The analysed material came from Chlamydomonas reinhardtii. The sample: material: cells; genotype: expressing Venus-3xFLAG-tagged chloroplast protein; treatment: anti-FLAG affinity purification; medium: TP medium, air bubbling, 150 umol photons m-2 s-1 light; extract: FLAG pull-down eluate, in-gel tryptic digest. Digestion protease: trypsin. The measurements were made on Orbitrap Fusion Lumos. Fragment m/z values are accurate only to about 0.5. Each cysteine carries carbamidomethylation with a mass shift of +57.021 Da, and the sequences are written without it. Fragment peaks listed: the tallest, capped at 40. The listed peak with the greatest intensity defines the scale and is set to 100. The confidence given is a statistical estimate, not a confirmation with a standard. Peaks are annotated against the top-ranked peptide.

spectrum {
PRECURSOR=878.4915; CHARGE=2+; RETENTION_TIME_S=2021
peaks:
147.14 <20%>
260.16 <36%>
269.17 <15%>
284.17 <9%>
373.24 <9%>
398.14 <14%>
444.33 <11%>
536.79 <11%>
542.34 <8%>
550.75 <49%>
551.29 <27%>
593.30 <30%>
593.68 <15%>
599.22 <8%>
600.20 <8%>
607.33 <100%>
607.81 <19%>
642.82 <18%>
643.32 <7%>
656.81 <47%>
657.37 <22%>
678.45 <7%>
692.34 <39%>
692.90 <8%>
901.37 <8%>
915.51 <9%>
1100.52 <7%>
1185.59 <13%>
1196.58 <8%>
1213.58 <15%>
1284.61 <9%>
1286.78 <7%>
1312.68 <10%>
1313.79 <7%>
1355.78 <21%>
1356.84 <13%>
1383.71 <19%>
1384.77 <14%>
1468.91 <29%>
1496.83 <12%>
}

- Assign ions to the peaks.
  147.14 (y1) | 260.16 (y2) | 373.24 (y3) | 444.33 (y4) | 269.17 (b3) | 398.14 (b4) | 901.37 (b8) | 1100.52 (b10) | 550.75 (b10(2+)) | 1213.58 (b11) | 607.33 (b11(2+)) | 1312.68 (b12) | 656.81 (b12(2+)) | 1383.71 (b13) | 692.34 (b13(2+)) | 1496.83 (b14) | 1196.58 (b11-17) | 1185.59 (a11) | 1313.79 (b12 M+1) | 1384.77 (b13 M+1)

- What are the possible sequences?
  {"PGNEAEFRQALVALLK": "99%"}

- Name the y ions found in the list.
  y1, y2, y3 and y4.

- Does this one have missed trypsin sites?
  No cut occurred after R8, so the count is 1.

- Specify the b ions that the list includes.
  b3, b4, b8, b10, b11, b12, b13 and b14.